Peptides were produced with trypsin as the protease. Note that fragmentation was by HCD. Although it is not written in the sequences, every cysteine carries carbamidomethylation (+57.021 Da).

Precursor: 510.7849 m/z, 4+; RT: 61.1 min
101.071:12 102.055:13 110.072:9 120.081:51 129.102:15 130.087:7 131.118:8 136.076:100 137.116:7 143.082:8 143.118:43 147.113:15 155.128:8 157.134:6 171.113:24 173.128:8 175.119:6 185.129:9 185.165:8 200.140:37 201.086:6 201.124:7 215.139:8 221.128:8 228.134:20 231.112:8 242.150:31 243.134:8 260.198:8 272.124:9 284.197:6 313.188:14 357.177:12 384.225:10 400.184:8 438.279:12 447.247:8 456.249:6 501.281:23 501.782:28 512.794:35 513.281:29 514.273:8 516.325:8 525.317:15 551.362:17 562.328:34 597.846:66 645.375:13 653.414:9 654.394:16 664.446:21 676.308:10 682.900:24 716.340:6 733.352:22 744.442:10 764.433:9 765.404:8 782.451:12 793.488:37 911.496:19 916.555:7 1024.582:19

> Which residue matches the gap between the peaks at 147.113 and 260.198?
Gap 113.085: leucine or isoleucine (L/I), residue mass 113.084.

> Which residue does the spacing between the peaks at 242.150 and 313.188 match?
The peaks are 71.038 apart, matching alanine (A) with residue mass 71.037.

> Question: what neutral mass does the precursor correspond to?
First m/z − 1.00728, then × 4: 2039.110 Da.

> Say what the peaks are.
147.113 is y1 +K, 260.198 is y2 +L, 525.317 is y4 +HQ, 653.414 is y5 +K, 782.451 is y6 +E, 911.496 is y7 +E, 456.249 is y7^2, 1024.582 is y8 +L, 512.794 is y8^2, 562.328 is y9^2 +V, 597.846 is y10^2 +A, 654.394 is y11^2 +L, 682.900 is y12^2 +G, 764.433 is y13^2 +Y, 242.150 is b2 +IQ, 313.188 is b3 +A, 384.225 is b4 +A, 733.352 is b7 +EYG, 129.102 is y1-H2O, 130.087 is y1-NH3, 447.247 is y7-H2O^2, 143.082 is AA internal, 143.118 is GL-CO internal, 157.134 is LA-CO internal, 171.113 is GL internal, 185.129 is LA internal, 201.086 is AE internal, 215.139 is LE-CO internal, 243.134 is LE internal, 272.124 is AAE internal, 284.197 is LAV internal, 400.184 is QAAE internal, 101.071 is immonium Q, 102.055 is immonium E, 110.072 is immonium H, 136.076 is immonium Y

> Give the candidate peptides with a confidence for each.
IQAAEYGLAVLEEKHQLK
How sure: secure, 99%
Lower-ranked matches: none